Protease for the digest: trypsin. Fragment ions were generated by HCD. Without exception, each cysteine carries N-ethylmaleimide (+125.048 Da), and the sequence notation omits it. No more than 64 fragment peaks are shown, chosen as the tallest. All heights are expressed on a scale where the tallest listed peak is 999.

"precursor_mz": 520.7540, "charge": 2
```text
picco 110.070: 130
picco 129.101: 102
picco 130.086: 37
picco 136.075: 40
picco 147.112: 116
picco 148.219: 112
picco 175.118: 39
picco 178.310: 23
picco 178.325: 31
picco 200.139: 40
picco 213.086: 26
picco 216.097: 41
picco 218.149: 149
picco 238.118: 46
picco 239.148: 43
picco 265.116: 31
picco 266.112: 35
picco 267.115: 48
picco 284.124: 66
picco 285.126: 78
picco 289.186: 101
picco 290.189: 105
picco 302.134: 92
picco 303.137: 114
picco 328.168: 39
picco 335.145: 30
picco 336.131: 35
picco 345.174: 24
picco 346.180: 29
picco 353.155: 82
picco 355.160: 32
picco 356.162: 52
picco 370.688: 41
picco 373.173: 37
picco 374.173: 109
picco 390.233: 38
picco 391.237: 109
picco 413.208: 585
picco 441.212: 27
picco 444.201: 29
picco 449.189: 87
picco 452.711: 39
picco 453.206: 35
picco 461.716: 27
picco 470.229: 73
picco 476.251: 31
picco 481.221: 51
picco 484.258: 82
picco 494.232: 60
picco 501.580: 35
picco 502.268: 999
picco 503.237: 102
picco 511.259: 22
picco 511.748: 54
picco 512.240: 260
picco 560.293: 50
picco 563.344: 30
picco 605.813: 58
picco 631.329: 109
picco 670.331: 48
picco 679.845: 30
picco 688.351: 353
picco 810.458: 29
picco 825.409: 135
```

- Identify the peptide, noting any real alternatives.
  TNHGAAQWR [confident]

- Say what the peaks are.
  175.118 y1; 560.293 y4; 631.329 y5; 688.351 y6; 825.409 y7; 413.208 y7^2; 470.229 y8^2; 216.097 b2; 353.155 b3; 461.716 y8-17^2; 335.145 b3-18; 336.131 b3-17; 511.748 precursor-18^2; 512.240 precursor-17^2; 110.070 imm. H

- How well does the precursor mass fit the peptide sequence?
  The calculated m/z is 520.7547, so the error is -1.3 ppm.

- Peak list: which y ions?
  y1, y4, y5, y6, y7 and y8.